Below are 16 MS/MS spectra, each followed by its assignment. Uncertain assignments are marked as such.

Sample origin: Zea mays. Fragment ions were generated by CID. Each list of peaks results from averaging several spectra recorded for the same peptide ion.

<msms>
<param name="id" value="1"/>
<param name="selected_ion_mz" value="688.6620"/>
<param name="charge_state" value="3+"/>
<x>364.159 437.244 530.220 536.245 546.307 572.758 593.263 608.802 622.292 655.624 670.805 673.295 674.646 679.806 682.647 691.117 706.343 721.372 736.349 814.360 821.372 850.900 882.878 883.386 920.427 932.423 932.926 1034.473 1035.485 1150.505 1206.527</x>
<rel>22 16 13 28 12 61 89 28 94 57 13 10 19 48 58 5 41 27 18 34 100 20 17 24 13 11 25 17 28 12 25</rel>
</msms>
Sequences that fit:
1. VTVHHFHGNN[+0.9840]VDLGTAC[+57.0215]GK	50%
2. VTVHHFHGN[+0.9840]NVDLGTAC[+57.0215]GK	50%
The fragments leave the site open.
Species: Zea mays
Matched peaks for the leading candidate: 364.159 [y3], 437.244 [b4], 536.245 [y5], 572.758 [b10²⁺], 593.263 [y6], 622.292 [b11²⁺], 655.624 [y18³⁺], 670.805 [b12-H2O²⁺], 679.806 [b12²⁺], 682.647 [parent-H2O³⁺], 706.343 [y7], 721.372 [b6], 736.349 [b13²⁺], 814.360 [y15²⁺], 821.372 [y8], 850.900 [b16²⁺], 882.878 [y16²⁺], 883.386 [y16²⁺ iso1], 920.427 [y9], 932.423 [y17²⁺], 932.926 [y17²⁺ iso1], 1206.527 [y12]

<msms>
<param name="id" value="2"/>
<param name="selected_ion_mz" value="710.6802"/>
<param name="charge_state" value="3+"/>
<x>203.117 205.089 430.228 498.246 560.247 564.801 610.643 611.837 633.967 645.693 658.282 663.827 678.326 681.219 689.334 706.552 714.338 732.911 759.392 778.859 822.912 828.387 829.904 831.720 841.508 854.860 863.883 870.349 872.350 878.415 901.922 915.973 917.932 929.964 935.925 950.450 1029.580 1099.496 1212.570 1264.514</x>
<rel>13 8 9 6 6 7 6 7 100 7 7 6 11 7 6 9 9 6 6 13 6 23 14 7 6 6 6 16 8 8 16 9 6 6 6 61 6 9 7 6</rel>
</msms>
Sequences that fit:
1. VMPFVETNITKPDWHC[+57.0215]R	99%
Modified residues: carbamidomethylation on C16 | Formula: C95H144N26O26S2 | Monoisotopic mass: 2129.0187 Da | Matched intensity: 62%
Matched peaks: 203.117 [a2], 430.228 [int(TNIT)], 633.967 [y15³⁺], 658.282 [y4], 714.338 [y11²⁺], 778.859 [y12²⁺], 828.387 [y13²⁺], 829.904 [b14²⁺], 870.349 [y6], 901.922 [y14²⁺], 950.450 [y15²⁺], 1099.496 [y8], 1212.570 [y9]

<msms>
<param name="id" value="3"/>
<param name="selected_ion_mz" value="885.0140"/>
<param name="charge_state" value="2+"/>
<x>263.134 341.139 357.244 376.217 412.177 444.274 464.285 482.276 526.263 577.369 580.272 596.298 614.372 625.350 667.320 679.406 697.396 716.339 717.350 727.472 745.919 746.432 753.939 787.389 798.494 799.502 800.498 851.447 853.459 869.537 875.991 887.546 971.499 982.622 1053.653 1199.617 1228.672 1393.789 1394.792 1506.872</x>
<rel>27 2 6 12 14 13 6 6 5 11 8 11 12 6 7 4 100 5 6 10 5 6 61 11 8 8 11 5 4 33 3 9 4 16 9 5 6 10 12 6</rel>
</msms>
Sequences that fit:
1. YVLPDQAIAALAVSLPK	99%
Modified residues: none | Formula: C83H137N19O23 | Monoisotopic mass: 1768.0135 Da | Matched intensity: 77%
Matched peaks: 263.134 [b2], 341.139 [int(PDQ)], 357.244 [y3], 376.217 [b3], 412.177 [int(PDQA)], 444.274 [y4], 596.298 [int(PDQAIA)], 614.372 [y6], 697.396 [y14²⁺], 716.339 [b6], 727.472 [y7], 753.939 [y15²⁺], 787.389 [b7], 798.494 [y8], 869.537 [y9], 875.991 [parent-H2O²⁺], 971.499 [b9], 982.622 [y10], 1053.653 [y11], 1393.789 [y14], 1394.792 [y14 iso1], 1506.872 [y15]

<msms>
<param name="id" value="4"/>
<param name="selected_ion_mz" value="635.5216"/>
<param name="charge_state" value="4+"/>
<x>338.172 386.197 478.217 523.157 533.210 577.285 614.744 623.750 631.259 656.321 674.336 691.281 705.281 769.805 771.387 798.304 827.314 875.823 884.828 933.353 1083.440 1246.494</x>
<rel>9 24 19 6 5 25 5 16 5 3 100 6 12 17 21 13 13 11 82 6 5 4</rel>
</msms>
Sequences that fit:
1. YDSSAHHPSTYYEDDPPVSESR	90%
Modified residues: none | Formula: C109H151N29O42 | Monoisotopic mass: 2538.0571 Da | Matched intensity: 96%
Matched peaks: 386.197 [y7²⁺], 478.217 [y4], 523.157 [int(YEDD)], 533.210 [b10-H2O²⁺], 577.285 [y5], 614.744 [b11-H2O²⁺], 623.750 [b11²⁺], 631.259 [parent-NH3⁴⁺], 656.321 [y6-H2O], 674.336 [y6], 705.281 [b12²⁺], 769.805 [b13²⁺], 771.387 [y7], 798.304 [b7], 827.314 [b14²⁺], 875.823 [b15-H2O²⁺], 884.828 [b15²⁺], 933.353 [b16²⁺], 1083.440 [b10], 1246.494 [b11]

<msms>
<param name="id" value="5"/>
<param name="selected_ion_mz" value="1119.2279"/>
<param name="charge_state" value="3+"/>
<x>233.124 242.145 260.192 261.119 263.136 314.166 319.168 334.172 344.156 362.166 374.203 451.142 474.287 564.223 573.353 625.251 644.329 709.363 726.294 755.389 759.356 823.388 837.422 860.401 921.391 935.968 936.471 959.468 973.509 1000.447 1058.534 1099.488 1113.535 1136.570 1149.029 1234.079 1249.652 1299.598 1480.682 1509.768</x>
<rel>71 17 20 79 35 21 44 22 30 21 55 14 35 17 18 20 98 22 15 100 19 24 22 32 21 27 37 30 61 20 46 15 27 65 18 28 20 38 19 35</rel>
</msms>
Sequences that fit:
1. VAALASEENDLPIWISDGGPYVVVTDPLDGSR	90%
Modified residues: none | Formula: C149H231N37O51 | Monoisotopic mass: 3354.6620 Da | Matched intensity: 26%
Matched peaks: 242.145 [b3], 319.168 [y3], 644.329 [y6], 709.363 [y13²⁺], 759.356 [y7], 860.401 [y8], 959.468 [y9], 1000.447 [b10], 1058.534 [y10], 1113.535 [b11]

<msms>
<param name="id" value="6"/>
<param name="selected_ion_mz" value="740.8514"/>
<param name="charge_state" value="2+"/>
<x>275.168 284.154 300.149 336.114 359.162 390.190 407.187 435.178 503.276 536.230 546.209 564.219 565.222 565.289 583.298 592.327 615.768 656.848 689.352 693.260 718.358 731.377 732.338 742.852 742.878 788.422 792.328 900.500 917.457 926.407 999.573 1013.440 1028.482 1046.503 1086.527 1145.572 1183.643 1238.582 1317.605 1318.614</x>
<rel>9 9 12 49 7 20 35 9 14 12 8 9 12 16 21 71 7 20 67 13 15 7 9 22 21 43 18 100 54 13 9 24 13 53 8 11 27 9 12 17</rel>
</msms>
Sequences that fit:
1. YGDVEEVWLDGAK	99%
Modified residues: none | Formula: C67H97N15O23 | Monoisotopic mass: 1479.6882 Da | Matched intensity: 52%
Matched peaks: 275.168 [y3], 336.114 [b3], 390.190 [y4], 407.187 [a4], 435.178 [b4], 503.276 [y5], 536.230 [a5], 546.209 [b5-H2O], 564.219 [b5], 689.352 [y6], 693.260 [b6], 732.338 [parent-NH3²⁺], 788.422 [y7], 792.328 [b7], 917.457 [y8], 1028.482 [y9-H2O], 1046.503 [y9], 1145.572 [y10], 1317.605 [y12], 1318.614 [y12 iso1]

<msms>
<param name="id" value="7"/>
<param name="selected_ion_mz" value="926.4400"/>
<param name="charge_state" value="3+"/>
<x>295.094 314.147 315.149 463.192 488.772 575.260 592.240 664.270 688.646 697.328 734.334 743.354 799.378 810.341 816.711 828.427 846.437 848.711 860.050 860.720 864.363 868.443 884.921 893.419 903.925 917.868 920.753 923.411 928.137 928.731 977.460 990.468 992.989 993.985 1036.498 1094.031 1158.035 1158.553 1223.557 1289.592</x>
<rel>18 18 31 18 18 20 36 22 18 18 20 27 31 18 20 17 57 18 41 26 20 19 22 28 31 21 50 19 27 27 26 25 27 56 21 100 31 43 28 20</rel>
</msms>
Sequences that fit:
1. VTMMEGGSSYADLTDMIHHVAVLGSR	60%
Matched peaks: 314.147 [b3-H2O], 463.192 [b4], 592.240 [b5], 920.753 [parent-NH3³⁺], 992.989 [y18²⁺], 1036.498 [y19²⁺], 1158.035 [y22²⁺], 1158.553 [y22²⁺ iso1], 1223.557 [y23²⁺]

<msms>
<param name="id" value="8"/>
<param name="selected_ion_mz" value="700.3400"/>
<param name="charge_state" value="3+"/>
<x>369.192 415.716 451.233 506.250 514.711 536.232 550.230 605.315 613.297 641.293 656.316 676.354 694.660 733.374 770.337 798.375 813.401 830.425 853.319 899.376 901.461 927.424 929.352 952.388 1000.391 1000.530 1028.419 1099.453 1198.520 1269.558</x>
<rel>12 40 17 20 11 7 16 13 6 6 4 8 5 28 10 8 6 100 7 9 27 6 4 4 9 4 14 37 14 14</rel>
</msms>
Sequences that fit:
1. VFEQHEEEAVAPGAVHGHR	99%
Modified residues: none | Formula: C91H135N29O29 | Monoisotopic mass: 2097.9980 Da | Matched intensity: 92%
Matched peaks: 369.192 [y3], 415.716 [y8²⁺], 451.233 [y9²⁺], 506.250 [y4], 514.711 [b8²⁺], 550.230 [b9²⁺], 605.315 [y5], 613.297 [a5], 641.293 [b5], 656.316 [y13-H2O²⁺], 676.354 [y6], 694.660 [parent-NH3³⁺], 733.374 [y7], 770.337 [b6], 798.375 [y15²⁺], 813.401 [y8-NH3], 830.425 [y8], 899.376 [b7], 901.461 [y9], 1000.530 [y10], 1028.419 [b8], 1099.453 [b9], 1198.520 [b10], 1269.558 [b11]

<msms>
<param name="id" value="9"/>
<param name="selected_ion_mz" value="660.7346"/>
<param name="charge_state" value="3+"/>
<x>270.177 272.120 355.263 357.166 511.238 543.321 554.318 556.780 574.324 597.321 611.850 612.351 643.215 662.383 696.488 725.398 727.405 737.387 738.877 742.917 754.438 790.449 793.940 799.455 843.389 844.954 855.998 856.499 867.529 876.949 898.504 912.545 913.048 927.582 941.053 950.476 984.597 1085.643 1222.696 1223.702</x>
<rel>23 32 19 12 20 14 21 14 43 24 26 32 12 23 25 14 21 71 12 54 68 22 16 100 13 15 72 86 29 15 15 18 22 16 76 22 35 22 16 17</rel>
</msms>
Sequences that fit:
1. VGLLLYVHTGGSSPILLLK	99%
Modified residues: none | Formula: C94H158N22O24 | Monoisotopic mass: 1979.1819 Da | Matched intensity: 60%
Matched peaks: 270.177 [b3], 272.120 [int(SSP)], 355.263 [y3-H2O], 543.321 [y11²⁺], 611.850 [y12²⁺], 612.351 [y12²⁺ iso1], 696.488 [y6], 742.917 [y14²⁺], 790.449 [y15-H2O²⁺], 799.455 [y15²⁺], 855.998 [y16²⁺], 856.499 [y16²⁺ iso1], 912.545 [y17²⁺], 913.048 [y17²⁺ iso1], 927.582 [y9], 941.053 [y18²⁺], 984.597 [y10], 1085.643 [y11], 1222.696 [y12], 1223.702 [y12 iso1]

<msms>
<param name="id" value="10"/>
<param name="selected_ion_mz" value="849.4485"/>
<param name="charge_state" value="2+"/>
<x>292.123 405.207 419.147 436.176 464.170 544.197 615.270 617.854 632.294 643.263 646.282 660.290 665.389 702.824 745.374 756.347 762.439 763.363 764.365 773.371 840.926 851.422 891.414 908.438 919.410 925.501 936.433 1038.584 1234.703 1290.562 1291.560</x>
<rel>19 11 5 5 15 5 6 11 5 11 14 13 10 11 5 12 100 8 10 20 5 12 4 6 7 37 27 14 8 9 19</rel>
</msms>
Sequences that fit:
1. YEGNPVLYPPPGIGPK	90%
Modified residues: none | Formula: C81H120N18O22 | Monoisotopic mass: 1696.8825 Da | Matched intensity: 71%
Matched peaks: 436.176 [a4], 464.170 [b4], 544.197 [b5-NH3], 617.854 [y12²⁺], 632.294 [a6], 643.263 [b6-NH3], 660.290 [b6], 665.389 [y7], 745.374 [a7], 756.347 [b7-NH3], 762.439 [y8], 773.371 [b7], 840.926 [parent-NH3²⁺], 908.438 [a8], 919.410 [b8-NH3], 925.501 [y9], 936.433 [b8], 1038.584 [y10], 1234.703 [y12]

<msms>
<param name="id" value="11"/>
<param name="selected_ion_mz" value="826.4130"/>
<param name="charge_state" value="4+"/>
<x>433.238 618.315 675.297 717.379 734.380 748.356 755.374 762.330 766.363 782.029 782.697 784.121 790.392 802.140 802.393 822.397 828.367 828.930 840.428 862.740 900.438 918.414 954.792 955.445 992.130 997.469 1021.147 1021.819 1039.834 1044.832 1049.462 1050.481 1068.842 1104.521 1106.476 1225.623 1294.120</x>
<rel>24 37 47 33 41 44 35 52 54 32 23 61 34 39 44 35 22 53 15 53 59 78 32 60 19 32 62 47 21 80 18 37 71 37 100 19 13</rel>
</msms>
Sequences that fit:
1. VAAAQYILEHGADTNAVDHTGQTALHWSAVR	90%
Modified residues: none | Formula: C144H220N44O46 | Monoisotopic mass: 3301.6228 Da | Matched intensity: 30%
Matched peaks: 618.315 [y5], 717.379 [b7], 755.374 [y6], 782.029 [y22³⁺], 862.740 [y24³⁺], 900.438 [y25³⁺], 954.792 [y26³⁺], 997.469 [y27³⁺], 1021.147 [y28³⁺], 1044.832 [y29³⁺], 1225.623 [y11]

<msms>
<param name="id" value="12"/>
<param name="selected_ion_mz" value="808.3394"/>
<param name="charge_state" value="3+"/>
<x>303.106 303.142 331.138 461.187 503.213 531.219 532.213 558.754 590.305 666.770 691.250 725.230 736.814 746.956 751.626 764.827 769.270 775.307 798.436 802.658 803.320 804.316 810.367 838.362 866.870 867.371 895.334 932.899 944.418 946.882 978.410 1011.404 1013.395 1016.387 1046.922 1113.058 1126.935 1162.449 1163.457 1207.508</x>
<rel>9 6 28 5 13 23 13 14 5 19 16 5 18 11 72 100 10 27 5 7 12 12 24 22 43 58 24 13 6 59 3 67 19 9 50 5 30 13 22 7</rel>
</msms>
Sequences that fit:
1. VAC[+57.0215]AEC[+57.0215]GFPVC[+57.0215]RPC[+57.0215]YEYER	99%
Modified residues: carbamidomethylation on C3, carbamidomethylation on C6, carbamidomethylation on C11 and carbamidomethylation on C14 | Formula: C102H151N29O32S4 | Monoisotopic mass: 2421.9963 Da | Matched intensity: 77%
Matched peaks: 303.106 [int(AC[+57.0215]A)], 303.142 [a3], 331.138 [b3], 531.219 [b5], 532.213 [b5 iso1], 666.770 [y9²⁺], 691.250 [b6], 751.626 [y17³⁺], 764.827 [y11²⁺], 775.307 [y18³⁺], 802.658 [parent-NH3³⁺], 838.362 [y12²⁺], 866.870 [y13²⁺], 867.371 [y13²⁺ iso1], 895.334 [b8], 946.882 [y14²⁺], 1011.404 [y15²⁺], 1016.387 [y7], 1046.922 [y16²⁺], 1126.935 [y17²⁺], 1162.449 [y18²⁺]

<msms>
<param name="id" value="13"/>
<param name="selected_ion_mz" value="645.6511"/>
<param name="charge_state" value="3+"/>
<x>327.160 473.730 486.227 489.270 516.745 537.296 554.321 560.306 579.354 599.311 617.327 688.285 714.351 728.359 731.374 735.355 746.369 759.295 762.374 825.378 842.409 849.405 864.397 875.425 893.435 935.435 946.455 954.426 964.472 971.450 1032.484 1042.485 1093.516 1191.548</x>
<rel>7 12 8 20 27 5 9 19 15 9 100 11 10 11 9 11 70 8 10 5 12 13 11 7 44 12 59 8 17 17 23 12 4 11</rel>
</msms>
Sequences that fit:
1. VILNNC[+57.0215]QEAFEGASNLR	99%
Modified residues: carbamidomethylation on C6 | Formula: C81H131N25O28S | Monoisotopic mass: 1933.9316 Da | Matched intensity: 71%
Matched peaks: 473.730 [y9-H2O²⁺], 489.270 [y4], 537.296 [b5-NH3], 554.321 [b5], 560.306 [y5], 617.327 [y6], 714.351 [b6], 728.359 [y7-H2O], 746.369 [y7], 825.378 [b7-NH3], 842.409 [b7], 875.425 [y8-H2O], 893.435 [y8], 946.455 [y9-H2O], 954.426 [b8-NH3], 964.472 [y9], 971.450 [b8], 1042.485 [b9], 1093.516 [y10]

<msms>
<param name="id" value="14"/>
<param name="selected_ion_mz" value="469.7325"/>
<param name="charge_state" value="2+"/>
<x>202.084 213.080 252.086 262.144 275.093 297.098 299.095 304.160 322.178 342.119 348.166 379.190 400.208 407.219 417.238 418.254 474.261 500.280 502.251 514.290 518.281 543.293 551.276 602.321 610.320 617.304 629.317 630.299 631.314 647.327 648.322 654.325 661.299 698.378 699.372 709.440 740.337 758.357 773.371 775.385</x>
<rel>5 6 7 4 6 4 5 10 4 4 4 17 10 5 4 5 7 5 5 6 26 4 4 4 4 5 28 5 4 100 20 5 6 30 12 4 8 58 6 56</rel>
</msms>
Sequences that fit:
1. YQETLER	99%
Modified residues: none | Formula: C40H63N11O15 | Monoisotopic mass: 937.4505 Da | Matched intensity: 68%
Matched peaks: 275.093 [b2-NH3], 304.160 [y2], 379.190 [y6-H2O²⁺], 400.208 [y3-NH3], 417.238 [y3], 500.280 [y4-H2O], 518.281 [y4], 629.317 [y5-H2O], 630.299 [y5-NH3], 631.314 [y5-NH3 iso1], 647.327 [y5], 648.322 [y5 iso1], 758.357 [y6-NH3], 775.385 [y6]

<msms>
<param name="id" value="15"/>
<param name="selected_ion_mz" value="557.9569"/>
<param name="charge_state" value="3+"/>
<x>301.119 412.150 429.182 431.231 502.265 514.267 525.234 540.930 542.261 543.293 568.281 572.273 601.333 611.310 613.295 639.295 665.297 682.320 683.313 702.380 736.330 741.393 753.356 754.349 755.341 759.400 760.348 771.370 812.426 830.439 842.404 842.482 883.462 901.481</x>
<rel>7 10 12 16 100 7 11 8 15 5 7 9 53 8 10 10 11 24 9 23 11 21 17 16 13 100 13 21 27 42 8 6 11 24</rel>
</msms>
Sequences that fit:
1. WNAGLASAAAGTVAQQR	99%
Modified residues: none | Formula: C71H114N24O23 | Monoisotopic mass: 1670.8489 Da | Matched intensity: 87%
Matched peaks: 301.119 [b2], 412.150 [b4-NH3], 429.182 [b4], 431.231 [y3], 502.265 [y4], 514.267 [a5], 525.234 [b5-NH3], 542.261 [b5], 601.333 [y5], 613.295 [b6], 682.320 [b7-H2O], 683.313 [b7-NH3], 702.380 [y6], 741.393 [y7-H2O], 753.356 [b8-H2O], 754.349 [b8-NH3], 755.341 [b8-NH3 iso1], 759.400 [y7], 771.370 [b8], 812.426 [y8-H2O], 830.439 [y8], 842.404 [b9], 883.462 [y9-H2O], 901.481 [y9]

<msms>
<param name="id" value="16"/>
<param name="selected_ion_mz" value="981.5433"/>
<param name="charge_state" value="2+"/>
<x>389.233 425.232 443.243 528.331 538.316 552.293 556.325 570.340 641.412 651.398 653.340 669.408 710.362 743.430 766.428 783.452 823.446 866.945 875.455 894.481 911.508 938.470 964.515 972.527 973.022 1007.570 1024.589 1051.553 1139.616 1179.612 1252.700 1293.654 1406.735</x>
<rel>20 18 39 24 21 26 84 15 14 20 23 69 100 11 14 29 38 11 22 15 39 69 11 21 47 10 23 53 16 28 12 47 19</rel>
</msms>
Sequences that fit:
1. VLTELLNQLDIGTYEIK	99%
Modified residues: none | Formula: C89H148N20O29 | Monoisotopic mass: 1961.0721 Da | Matched intensity: 96%
Matched peaks: 389.233 [y3], 425.232 [b4-H2O], 443.243 [b4], 528.331 [a5], 538.316 [b5-H2O], 552.293 [y4], 556.325 [b5], 641.412 [a6], 651.398 [b6-H2O], 653.340 [y5], 669.408 [b6], 710.362 [y6], 766.428 [b7-NH3], 783.452 [b7], 823.446 [y7], 866.945 [y15-NH3²⁺], 875.455 [y15²⁺], 894.481 [b8-NH3], 911.508 [b8], 938.470 [y8], 972.527 [parent-H2O²⁺], 973.022 [parent-NH3²⁺], 1007.570 [b9-NH3], 1024.589 [b9], 1051.553 [y9], 1139.616 [b10], 1179.612 [y10], 1252.700 [b11], 1293.654 [y11], 1406.735 [y12]